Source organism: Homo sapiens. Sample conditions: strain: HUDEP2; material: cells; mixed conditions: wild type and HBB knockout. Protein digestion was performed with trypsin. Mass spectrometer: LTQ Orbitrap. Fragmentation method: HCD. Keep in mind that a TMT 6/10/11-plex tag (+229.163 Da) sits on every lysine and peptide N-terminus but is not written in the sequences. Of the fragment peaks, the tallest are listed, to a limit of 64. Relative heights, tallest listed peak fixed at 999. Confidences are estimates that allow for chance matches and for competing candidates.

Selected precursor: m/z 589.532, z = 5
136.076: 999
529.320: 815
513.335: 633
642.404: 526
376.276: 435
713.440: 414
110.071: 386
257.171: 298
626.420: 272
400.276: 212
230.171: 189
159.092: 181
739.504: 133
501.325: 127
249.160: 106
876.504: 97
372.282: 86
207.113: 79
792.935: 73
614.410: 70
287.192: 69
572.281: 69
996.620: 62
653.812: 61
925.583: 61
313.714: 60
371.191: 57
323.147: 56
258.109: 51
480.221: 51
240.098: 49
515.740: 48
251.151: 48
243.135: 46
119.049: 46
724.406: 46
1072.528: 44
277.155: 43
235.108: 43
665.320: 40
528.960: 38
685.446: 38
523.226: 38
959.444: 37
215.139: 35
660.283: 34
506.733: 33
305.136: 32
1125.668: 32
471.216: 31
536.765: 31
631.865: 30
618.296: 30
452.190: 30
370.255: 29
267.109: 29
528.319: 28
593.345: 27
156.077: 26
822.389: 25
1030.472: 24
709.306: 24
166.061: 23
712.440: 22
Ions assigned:
376.276 y1
513.335 y2
257.171 y2++
626.420 y3
313.714 y3++
739.504 y4
370.255 y4++
925.583 y5
996.620 y6
1125.668 y7
631.865 y8++
724.406 y10++
792.935 y11++
528.960 y11+++
287.192 b1
400.276 b2
529.320 b3
642.404 b4
713.440 b5
876.504 b6
372.282 a2
501.325 a3
614.410 a4
685.446 a5
207.113 internal-AY-CO
215.139 internal-IE-CO
235.108 internal-AY
240.098 internal-EQ-H2O
243.135 internal-IE
249.160 internal-YL-CO
251.151 internal-LH
258.109 internal-EQ
267.109 internal-HE
277.155 internal-YL
323.147 internal-HGQ
371.191 internal-LEQ
452.190 internal-GQHE
110.071 imm H
136.076 imm Y
159.092 imm W
230.171 whole tag
Best match: GIELAYLEQLHGQHEAWLIHK
ID confidence: near certain, 99%
PTMs: only the fixed ones
Chemical formula: C131[13C]8H213N33[15N]2O35
Calculated mass: 2942.6172 Da
Bond coverage: 16 of 20
Source protein: Deoxyguanosine kinase, mitochondrial (DGUOK, Q16854)
Location: 213-233
Taxon: Homo sapiens
Observed mass: 2942.624 Da
Residues whose order the peaks leave open: L7-L10, G12-Q13